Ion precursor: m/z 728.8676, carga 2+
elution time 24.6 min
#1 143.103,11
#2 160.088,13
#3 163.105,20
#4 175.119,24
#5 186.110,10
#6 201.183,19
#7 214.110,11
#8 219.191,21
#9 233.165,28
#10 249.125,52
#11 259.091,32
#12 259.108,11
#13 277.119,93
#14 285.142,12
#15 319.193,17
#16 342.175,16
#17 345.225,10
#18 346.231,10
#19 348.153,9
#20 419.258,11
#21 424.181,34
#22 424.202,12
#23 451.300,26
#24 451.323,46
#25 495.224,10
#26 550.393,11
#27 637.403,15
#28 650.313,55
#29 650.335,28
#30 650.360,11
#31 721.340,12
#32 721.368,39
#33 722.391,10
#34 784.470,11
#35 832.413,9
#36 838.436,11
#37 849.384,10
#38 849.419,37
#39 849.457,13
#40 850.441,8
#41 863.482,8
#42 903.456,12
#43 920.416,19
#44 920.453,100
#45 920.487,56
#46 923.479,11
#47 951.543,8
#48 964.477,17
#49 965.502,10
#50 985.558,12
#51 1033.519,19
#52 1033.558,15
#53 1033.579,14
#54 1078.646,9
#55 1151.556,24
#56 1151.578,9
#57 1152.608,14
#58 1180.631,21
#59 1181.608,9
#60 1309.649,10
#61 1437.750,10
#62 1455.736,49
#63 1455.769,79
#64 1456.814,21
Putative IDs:
1. FEFIAQAPNYTR (confidence 99%)
PTMs: none; Calculated monoisotopic mass: 1455.7147 Da; Mass error: +4.1 ppm; Share of listed intensity explained: 33%; Backbone bonds with an ion: 8 of 11; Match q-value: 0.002; From protein: PsbP C-terminal domain-containing protein (Ahy_A04g017221, A0A445DAB3); Protein positions: 186-197; Species: Arachis hypogaea; Neutral mass: 1455.721 Da; Order not shown by the fragments: P8-T11
Peak annotations:
mz,ion
175.119,y1
249.125,a2
259.108,b2-H2O
277.119,b2
424.181,b3
650.335,y5
721.368,y6
849.419,y7
920.453,y8
1033.558,y9
1180.631,y10
1309.649,y11

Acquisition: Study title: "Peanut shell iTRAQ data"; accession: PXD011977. The sample comes from Arachis hypogaea. Sample conditions: run type: fraction series; material: shell; extract: high-pH reversed-phase peptide fraction; itraq channels: mixed treatment conditions. Protease for the digest: trypsin. Acquired on TripleTOF 5600.